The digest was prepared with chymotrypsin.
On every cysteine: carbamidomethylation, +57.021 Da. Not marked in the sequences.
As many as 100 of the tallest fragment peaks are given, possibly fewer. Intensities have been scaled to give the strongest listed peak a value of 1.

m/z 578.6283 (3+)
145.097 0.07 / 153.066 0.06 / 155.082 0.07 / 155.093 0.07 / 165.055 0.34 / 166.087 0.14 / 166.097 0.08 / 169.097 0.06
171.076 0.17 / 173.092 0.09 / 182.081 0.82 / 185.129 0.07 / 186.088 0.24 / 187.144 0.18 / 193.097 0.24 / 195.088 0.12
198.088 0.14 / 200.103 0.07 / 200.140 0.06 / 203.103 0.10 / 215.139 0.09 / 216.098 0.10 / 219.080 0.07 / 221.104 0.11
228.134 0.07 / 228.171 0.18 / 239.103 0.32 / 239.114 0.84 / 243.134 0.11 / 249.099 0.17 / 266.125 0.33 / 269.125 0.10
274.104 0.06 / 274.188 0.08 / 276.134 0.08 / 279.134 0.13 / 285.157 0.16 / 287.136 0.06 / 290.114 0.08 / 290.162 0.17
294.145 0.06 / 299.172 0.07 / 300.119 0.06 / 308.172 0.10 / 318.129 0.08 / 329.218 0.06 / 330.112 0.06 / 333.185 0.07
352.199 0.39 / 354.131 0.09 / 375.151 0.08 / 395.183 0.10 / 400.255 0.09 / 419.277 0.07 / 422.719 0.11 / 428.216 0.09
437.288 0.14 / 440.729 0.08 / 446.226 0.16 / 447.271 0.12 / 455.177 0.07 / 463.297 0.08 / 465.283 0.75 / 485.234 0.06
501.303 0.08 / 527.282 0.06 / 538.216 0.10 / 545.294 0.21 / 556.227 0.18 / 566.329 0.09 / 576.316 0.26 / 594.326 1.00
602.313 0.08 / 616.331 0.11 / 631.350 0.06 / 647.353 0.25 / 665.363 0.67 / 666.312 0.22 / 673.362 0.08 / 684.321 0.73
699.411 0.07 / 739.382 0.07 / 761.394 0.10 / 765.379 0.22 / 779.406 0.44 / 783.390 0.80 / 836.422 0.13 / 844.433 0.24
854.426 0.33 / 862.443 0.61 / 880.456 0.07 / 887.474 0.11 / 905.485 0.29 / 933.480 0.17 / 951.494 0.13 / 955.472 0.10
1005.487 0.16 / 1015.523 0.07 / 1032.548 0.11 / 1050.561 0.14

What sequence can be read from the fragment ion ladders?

Precursor m/z 578.6283, charge 3+, neutral mass 1732.863 Da.

We read the y series from the C-terminus, starting from water plus a proton (19.018):
y1 182.081: +163.063 = Y
y2 239.103: +57.022 = G
y3 354.131: +115.028 = D
y4 455.177: +101.046 = T
y5 556.227: +101.050 = T
y6 684.321: +128.094 = K
y7 783.390: +99.069 = V
y8 854.426: +71.036 = A
y9 955.472: +101.046 = T
Beyond the last y ion, up to the whole peptide (MH+): 778.40 = unidentified residues

The b-ion series, read from the N-terminus, with a start of 1.007 (one proton):
b2 239.114: +238.107 = a gap that may be H + T (this step gives no order)
b3 352.199: +113.085 = L/I
b4 465.283: +113.084 = L/I
b5 594.326: +129.043 = E
b6 665.363: +71.037 = A
b7 779.406: +114.043 = N
b8 880.456: +101.050 = T
b9 951.494: +71.038 = A
b10 1050.561: +99.067 = V

Sequence with mass gaps: {238.107}LLEANTAVKTTDGY. Any L could be I.

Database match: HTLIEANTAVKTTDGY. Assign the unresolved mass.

The gap of 238.107 is HT, calculated 238.107.
Peptide mass: 1732.863 Da (calculated).

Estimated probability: 99%
Ions assigned:
ion	m/z
y1+	182.08
y2+	239.10
y3+	354.13
y4+	455.18
y5+	556.23
y6+	684.32
y7+	783.39
y8+	854.43
y9+	955.47
b2+	239.11
b3+	352.20
b4+	465.28
b5+	594.33
b6+	665.36
b6++	333.19
b7+	779.41
b8+	880.46
b8++	440.73
b9+	951.49
b10+	1050.56
y5-H2O+	538.22
y6-H2O+	666.31
y7-H2O+	765.38
y8-H2O+	836.42
b2-H2O+	221.10
b4-H2O+	447.27
b5-H2O+	576.32
b6-H2O+	647.35
b7-H2O+	761.39
b8-H2O+	862.44
b9-H2O+	933.48
b10-H2O+	1032.55
b12-H2O++	631.35
b14-H2O++	739.38
a4+	437.29
a5+	566.33
internal TA-CO	145.10
internal TA-H2O	155.08
internal TA	173.09
internal AN	186.09
internal TL-CO	187.14
internal NT-H2O	198.09
internal TT	203.10
internal TL	215.14
internal NT	216.10
internal VK	228.17
internal IE	243.13
internal ANT-H2O	269.13
internal TDG	274.10
internal ANT	287.14
internal TTD-H2O	300.12
internal TTD	318.13
internal VKT	329.22
internal TTDG	375.15
internal TAVK	400.26
internal IEAN	428.22
internal KTTD	446.23